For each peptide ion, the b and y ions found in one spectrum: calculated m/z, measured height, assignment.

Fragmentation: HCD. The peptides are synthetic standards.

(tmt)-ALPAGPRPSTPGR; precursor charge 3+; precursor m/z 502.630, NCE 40
175.1190; 54 (y1) | 232.1404; 2 (y2) | 301.2073; 49 (b1) | 307.6665; 6 (y6^2+) | 329.1932; 20 (y3) | 414.2914; 100 (b2) | 430.2408; 6 (y4) | 434.2434; 5 (y8^2+) |
446.7820; 15 (b7^2+) | 462.7541; 5 (y9^2+) | 498.2727; 2 (y10^2+) | 511.3441; 6 (b3) | 517.2729; 14 (y5) | 546.7991; 25 (y11^2+) | 582.3813; 27 (b4) | 589.3481; 17 (b10^2+) |
603.3411; 8 (y12^2+) | 614.3256; 82 (y6) | 639.4027; 33 (b5) | 666.3853; 13 (b12^2+) | 1092.5908; 2 (y11)

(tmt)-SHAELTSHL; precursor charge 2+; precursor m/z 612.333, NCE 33
269.1608; 100 (y2) | 327.6741; 16 (b4^2+) | 356.1928; 29 (y3) | 384.2161; 13 (b5^2+) | 434.7399; 25 (b6^2+) | 454.2611; 21 (b2) | 457.2405; 16 (y4) | 525.2983; 11 (b3) |
546.7854; 41 (b8^2+) | 654.3409; 48 (b4) | 767.4249; 36 (b5) | 868.4726; 41 (b6) | 955.5046; 56 (b7)

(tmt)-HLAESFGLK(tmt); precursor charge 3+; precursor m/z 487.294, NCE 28
240.6602; 10 (b2^2+) | 245.1835; 4 (y2^2+) | 276.1788; 17 (b3^2+) | 340.7001; 33 (b4^2+) | 347.2285; 6 (y4^2+) | 367.2291; 17 (b1) | 376.2757; 68 (y1) | 384.2161; 50 (b5^2+) |
457.7503; 3 (b6^2+) | 480.3132; 15 (b2) | 486.2610; 23 (b7^2+) | 489.3598; 30 (y2) | 546.3813; 100 (y3) | 551.3503; 16 (b3) | 680.3929; 15 (b4) | 693.4497; 14 (y4) |
767.4249; 18 (b5) | 780.4817; 9 (y5) | 909.5243; 2 (y6) | 914.4933; 2 (b6) | 971.5148; 6 (b7)

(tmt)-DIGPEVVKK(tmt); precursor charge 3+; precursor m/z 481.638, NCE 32
252.6890; 27 (y2^2+) | 302.2232; 24 (y3^2+) | 345.1971; 6 (b1) | 351.7574; 16 (y4^2+) | 376.2757; 81 (y1) | 458.2812; 12 (b2) | 464.8051; 5 (y6^2+) | 493.3158; 4 (y7^2+) |
504.3707; 100 (y2) | 515.3027; 45 (b3) | 549.8578; 7 (y8^2+) | 603.4391; 39 (y3) | 702.5075; 6 (y4) | 741.3980; 77 (b5) | 831.5501; 2 (y5) | 840.4664; 40 (b6) |
939.5349; 14 (b7)

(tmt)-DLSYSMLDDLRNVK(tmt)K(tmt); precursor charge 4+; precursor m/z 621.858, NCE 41
345.1971; 25 (b1) | 367.2704; 4 (y2^2+) | 376.2757; 35 (y1) | 405.9482; 100 (y6^3+) | 416.8047; 6 (y3^2+) | 444.2906; 24 (y7^3+) | 458.2812; 12 (b2) | 473.8261; 15 (y4^2+) |
482.6329; 2 (y8^3+) | 520.3276; 2 (y9^3+) | 545.3132; 27 (b3) | 564.0077; 3 (y10^3+) | 593.0184; 3 (y11^3+) | 608.4187; 16 (y6^2+) | 647.3728; 4 (y12^3+) | 665.9322; 6 (y7^2+) |
676.3835; 2 (y13^3+) | 708.3766; 15 (b4) | 714.0782; 2 (y14^3+) | 723.4457; 6 (y8^2+) | 779.9877; 5 (y9^2+) | 795.4086; 21 (b5) | 845.5079; 6 (y10^2+) | 889.0239; 8 (y11^2+) |
926.4491; 9 (b6) | 970.5556; 4 (y12^2+) | 1014.0716; 7 (y13^2+) | 1154.5601; 5 (b8) | 1269.5870; 8 (b9)

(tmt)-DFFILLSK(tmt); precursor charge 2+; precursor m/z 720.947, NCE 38
345.1971; 89 (b1) | 376.2757; 42 (y1) | 463.3078; 84 (y2) | 492.2656; 57 (b2) | 576.3918; 65 (y3) | 639.3340; 100 (b3) | 689.4759; 77 (y4) | 752.4180; 82 (b4) |
802.5599; 34 (y5) | 865.5021; 59 (b5) | 949.6284; 19 (y6) | 978.5862; 27 (b6) | 1065.6182; 6 (b7) | 1096.6968; 15 (y7)

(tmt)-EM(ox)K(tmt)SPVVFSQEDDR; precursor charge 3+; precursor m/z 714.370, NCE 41
175.1190; 86 (y1) | 290.1459; 100 (y2) | 359.2128; 30 (b1) | 405.1729; 12 (y3) | 475.7727; 5 (b4^2+) | 534.2155; 4 (y4) | 573.8333; 9 (b6^2+) | 623.3675; 4 (b7^2+) |
662.2740; 5 (y5) | 749.3060; 12 (y6) | 818.4306; 5 (y12^2+) | 896.3745; 15 (y7) | 995.4429; 12 (y8) | 1094.5112; 3 (y9) | 1191.5641; 18 (y10) | 1278.5961; 6 (y11)

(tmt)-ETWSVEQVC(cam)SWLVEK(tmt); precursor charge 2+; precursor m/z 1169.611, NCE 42
359.2128; 100 (b1) | 376.2757; 79 (y1) | 460.2605; 83 (b2) | 505.3183; 61 (y2) | 604.3867; 47 (y3) | 646.3398; 44 (b3) | 689.3735; 4 (y9^2+) | 717.4708; 27 (y4) |
733.3718; 97 (b4) | 832.4402; 44 (b5) | 903.5501; 11 (y5) | 961.4828; 50 (b6) | 990.5822; 8 (y6) | 1089.5414; 37 (b7) | 1150.6128; 11 (y7) | 1188.6099; 14 (b8) |
1348.6405; 5 (b9)

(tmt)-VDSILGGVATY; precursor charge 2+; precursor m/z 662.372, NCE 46
182.0812; 31 (y1) | 283.1288; 12 (y2) | 329.2386; 13 (b1) | 444.2656; 61 (b2) | 531.2976; 96 (b3) | 644.3817; 100 (b4) | 757.4657; 29 (b5) | 814.4872; 43 (b6) |
871.5087; 69 (b7) | 970.5771; 3 (b8)

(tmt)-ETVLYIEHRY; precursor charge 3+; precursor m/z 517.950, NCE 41
238.1242; 3 (y3^2+) | 338.1823; 8 (y2) | 359.2128; 22 (b1) | 460.2605; 85 (b2) | 475.2412; 43 (y3) | 559.3289; 100 (b3) | 604.2838; 35 (y4) | 672.4130; 64 (b4) |
717.3679; 39 (y5) | 835.4763; 10 (b5) | 880.4312; 21 (y6) | 993.5153; 4 (y7)